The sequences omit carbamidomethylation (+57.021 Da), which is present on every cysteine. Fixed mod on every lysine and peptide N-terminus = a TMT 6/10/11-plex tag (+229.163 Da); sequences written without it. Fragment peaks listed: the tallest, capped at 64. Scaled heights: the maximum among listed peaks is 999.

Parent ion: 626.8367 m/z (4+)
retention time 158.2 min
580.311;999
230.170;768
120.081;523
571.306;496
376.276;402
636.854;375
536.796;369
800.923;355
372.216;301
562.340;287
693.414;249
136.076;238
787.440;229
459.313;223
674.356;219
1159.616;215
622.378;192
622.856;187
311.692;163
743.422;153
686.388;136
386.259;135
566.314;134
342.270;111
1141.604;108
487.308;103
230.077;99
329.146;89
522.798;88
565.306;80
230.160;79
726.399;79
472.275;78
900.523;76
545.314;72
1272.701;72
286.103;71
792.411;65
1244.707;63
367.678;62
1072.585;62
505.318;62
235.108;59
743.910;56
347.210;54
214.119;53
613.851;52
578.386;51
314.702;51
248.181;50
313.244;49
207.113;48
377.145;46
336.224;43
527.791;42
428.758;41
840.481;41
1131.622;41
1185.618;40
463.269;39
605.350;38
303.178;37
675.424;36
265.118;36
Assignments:
| m/z | ion |
|---|---|
| 376.276 | y1 |
| 314.702 | b3^2+ |
| 743.422 | b4 |
| 372.216 | b4^2+ |
| 428.758 | b5^2+ |
| 472.275 | b6^2+ |
| 1072.585 | b7 |
| 536.796 | b7^2+ |
| 1159.616 | b8 |
| 580.311 | b8^2+ |
| 1272.701 | b9 |
| 636.854 | b9^2+ |
| 800.923 | b12^2+ |
| 459.313 | y2-CH4SO |
| 622.378 | y3-CH4SO |
| 693.414 | y4-CH4SO |
| 840.481 | y5-CH4SO |
| 726.399 | b4-NH3 |
| 463.269 | b6-H2O^2+ |
| 527.791 | b7-H2O^2+ |
| 1141.604 | b8-H2O |
| 571.306 | b8-H2O^2+ |
| 792.411 | b12-NH3^2+ |
| 1131.622 | a8 |
| 1244.707 | a9 |
| 207.113 | int. AY-CO |
| 214.119 | int. VN |
| 230.077 | int. ND |
| 235.108 | int. AY |
| 329.146 | int. VND |
| 377.145 | int. NDF |
| 120.081 | imm F |
| 136.076 | imm Y |
| 230.170 | tag ion |
Top hit: RLEDLSESIVNDFAYM(+15.99)K
Posterior probability: 90%
Elemental formula: C105[13C]8H180N24[15N]2O35S | Precursor error: +5.7 ppm | Stretches of unproven order: R1-E3, V10-D12, F13-M16
Looks chimeric with: ISDEILSDTIGEK (3+, m/z 626.69): y2 505.318, b3 545.314, y3 562.340, b4 674.356, y4 675.424, b5 787.440, b6 900.523

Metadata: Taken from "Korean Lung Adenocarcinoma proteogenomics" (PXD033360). This sample is of Homo sapiens origin. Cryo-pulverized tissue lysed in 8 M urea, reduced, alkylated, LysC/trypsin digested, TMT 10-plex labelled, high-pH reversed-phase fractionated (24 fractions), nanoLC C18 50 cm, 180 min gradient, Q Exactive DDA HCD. Recorded for this sample: material: lung tissue; clinical group: never-smoker lung adenocarcinoma without EGFR or ALK alteration; extract: tryptic peptides, high-pH reversed-phase fraction, global proteome; fraction: 6. The protease used was trypsin. For these measurements the instrument was Q Exactive and fragmentation was done by HCD.